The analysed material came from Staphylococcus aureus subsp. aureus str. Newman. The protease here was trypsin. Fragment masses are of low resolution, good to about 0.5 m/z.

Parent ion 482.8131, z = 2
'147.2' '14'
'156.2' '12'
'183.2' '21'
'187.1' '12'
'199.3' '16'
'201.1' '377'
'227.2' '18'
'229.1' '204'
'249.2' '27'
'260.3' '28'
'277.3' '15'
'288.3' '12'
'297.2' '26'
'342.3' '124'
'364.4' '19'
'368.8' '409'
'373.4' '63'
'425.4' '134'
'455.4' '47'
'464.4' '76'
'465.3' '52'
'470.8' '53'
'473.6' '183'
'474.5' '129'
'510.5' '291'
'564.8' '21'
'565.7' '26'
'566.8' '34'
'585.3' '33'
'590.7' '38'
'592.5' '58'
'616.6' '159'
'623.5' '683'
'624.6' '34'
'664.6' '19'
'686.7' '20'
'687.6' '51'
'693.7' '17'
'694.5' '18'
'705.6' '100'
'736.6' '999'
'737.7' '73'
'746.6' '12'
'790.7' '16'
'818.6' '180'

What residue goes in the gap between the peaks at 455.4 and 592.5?
A difference of 137.1 is observed; it matches histidine (H), residue mass 137.1.

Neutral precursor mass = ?
Evaluating 2 × (m/z − 1.00728) gives 963.612 Da.

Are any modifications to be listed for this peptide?
No, none to report.

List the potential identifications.
* DIILHLIK (confidence 0.99)

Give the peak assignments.
147.2 y1
201.1 a2
229.1 b2
260.3 y2
342.3 b3
368.8 y6++
373.4 y3
425.4 y7++
455.4 b4
510.5 y4
592.5 b5
623.5 y5
624.6 y5 isotope
687.6 b6-H2O
705.6 b6
736.6 y6
737.7 y6 isotope
818.6 b7

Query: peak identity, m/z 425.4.
The ion at m/z 425.4 is y7++, corresponding to the last 7 residues (IILHLIK), charge 2+.

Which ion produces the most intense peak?
m/z 736.6 is y6: the last 6 residues (ILHLIK), charge 1+.